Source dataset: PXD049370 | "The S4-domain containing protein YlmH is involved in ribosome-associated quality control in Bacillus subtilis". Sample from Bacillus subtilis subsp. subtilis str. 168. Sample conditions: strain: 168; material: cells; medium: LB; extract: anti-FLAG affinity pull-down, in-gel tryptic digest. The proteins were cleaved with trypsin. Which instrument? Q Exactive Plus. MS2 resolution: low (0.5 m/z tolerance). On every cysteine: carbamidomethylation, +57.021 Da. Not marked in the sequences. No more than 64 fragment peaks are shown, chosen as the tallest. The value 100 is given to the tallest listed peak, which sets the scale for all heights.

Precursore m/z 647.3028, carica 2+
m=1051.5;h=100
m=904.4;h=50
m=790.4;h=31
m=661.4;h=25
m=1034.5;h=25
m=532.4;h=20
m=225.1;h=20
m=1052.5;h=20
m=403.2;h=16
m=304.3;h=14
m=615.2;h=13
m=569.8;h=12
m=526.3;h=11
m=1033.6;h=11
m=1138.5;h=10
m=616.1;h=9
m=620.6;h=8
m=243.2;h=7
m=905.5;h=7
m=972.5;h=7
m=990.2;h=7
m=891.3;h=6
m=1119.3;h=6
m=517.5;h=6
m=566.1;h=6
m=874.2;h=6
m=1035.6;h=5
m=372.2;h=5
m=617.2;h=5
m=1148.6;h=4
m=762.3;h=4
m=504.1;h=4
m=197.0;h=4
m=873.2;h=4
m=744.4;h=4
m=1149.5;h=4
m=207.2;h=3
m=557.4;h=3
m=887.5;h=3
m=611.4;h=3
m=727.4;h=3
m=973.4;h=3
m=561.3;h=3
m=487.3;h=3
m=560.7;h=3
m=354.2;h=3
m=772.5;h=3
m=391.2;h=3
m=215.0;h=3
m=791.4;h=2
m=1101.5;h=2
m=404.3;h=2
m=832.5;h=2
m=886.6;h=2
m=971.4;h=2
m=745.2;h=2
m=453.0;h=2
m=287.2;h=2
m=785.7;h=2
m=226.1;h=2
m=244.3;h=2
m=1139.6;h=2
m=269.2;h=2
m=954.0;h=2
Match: [Acetyl]-LSFNEEEVER - likely, 75%; alternatively none of these - long shot, 25%
Ion assignments: {"y2": 304.3, "y3": 403.2, "y4": 532.4, "y5": 661.4, "y6": 790.4, "y7": 904.4, "y8": 1051.5, "y8++": 526.3, "y9": 1138.5, "y9++": 569.8, "b2": 243.2, "b4": 504.1, "b6": 762.3, "b7": 891.3, "y6-H2O": 772.5, "y7-NH3": 887.5, "y8-H2O": 1033.6, "y8-NH3": 1034.5, "b2-H2O": 225.1, "b3-H2O": 372.2, "b4-NH3": 487.3, "b5-H2O": 615.2, "b6-H2O": 744.4, "b8-H2O": 972.5, "b9-H2O": 1101.5, "a2": 215.0, "y3 M+1": 404.3, "y6 M+1": 791.4, "y7 M+1": 905.5, "y8-NH3 M+1": 1035.6, "y8 M+1": 1052.5, "y9 M+1": 1139.6}